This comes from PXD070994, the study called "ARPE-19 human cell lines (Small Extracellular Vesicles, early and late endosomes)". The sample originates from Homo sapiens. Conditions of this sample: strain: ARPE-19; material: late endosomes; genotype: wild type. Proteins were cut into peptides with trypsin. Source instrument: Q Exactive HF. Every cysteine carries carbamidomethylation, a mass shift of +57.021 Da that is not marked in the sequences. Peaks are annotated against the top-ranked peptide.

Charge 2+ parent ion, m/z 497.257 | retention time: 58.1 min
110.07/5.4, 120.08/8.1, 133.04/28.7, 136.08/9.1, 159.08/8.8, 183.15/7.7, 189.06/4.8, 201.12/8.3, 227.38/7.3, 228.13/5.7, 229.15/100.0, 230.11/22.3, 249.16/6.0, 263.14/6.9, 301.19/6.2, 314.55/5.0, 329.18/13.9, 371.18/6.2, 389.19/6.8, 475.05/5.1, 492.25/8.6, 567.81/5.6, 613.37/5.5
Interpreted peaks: 133.04 [Imm-C(cam)] | 136.08 [Imm-Y] | 159.08 [b2] | 228.13 [internal-GAV] | 229.15 [y2] | 230.11 [b3] | 263.14 [internal-VY] | 301.19 [a4] | 329.18 [b4] | 389.19 [y3] | 492.25 [b5]
Suggested sequence: TGAVYLCPL
Estimated probability: 0.99
Modified residues: only the fixed ones
Formula: C45H72N10O13S
Monoisotopic mass: 992.5001 Da
Intensity explained: 74%
Bonds covered: 6 of 8
Species: Homo sapiens
Measured neutral mass: 992.499 Da
Termini: one end was not made by the enzyme